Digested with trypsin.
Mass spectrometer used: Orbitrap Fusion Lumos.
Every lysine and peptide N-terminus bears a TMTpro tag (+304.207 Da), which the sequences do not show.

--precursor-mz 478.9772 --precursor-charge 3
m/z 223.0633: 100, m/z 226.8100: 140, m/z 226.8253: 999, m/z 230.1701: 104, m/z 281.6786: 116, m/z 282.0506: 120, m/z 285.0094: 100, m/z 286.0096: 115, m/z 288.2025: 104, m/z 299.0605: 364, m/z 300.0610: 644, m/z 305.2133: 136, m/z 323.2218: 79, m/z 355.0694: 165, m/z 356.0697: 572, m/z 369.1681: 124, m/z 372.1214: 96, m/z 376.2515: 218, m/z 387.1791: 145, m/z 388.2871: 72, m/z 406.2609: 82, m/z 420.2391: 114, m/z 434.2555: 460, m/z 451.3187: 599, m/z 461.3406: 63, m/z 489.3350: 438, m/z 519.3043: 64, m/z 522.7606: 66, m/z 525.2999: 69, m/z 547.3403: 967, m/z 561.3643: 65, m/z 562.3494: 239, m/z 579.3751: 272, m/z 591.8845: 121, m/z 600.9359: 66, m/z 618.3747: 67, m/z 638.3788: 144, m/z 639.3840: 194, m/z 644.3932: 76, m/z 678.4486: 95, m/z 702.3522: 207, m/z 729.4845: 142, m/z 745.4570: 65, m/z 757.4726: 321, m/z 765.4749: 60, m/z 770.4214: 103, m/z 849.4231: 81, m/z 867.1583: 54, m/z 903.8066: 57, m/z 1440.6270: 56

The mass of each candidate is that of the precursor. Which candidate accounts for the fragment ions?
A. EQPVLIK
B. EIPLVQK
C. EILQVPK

Pick B, EIPLVQK. Match counts for b and y ions: 2 for A, 7 for B and 3 for C.

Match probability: 0.99
Annotation: 451.3187 y1, 579.3751 y2, 678.4486 y3, 434.2555 b1, 547.3403 b2, 644.3932 b3, 757.4726 b4, 561.3643 y2-H2O, 562.3494 y2-NH3, 281.6786 y2-NH3 2+, 406.2609 a1, 729.4845 a4, 305.2133 cleaved tag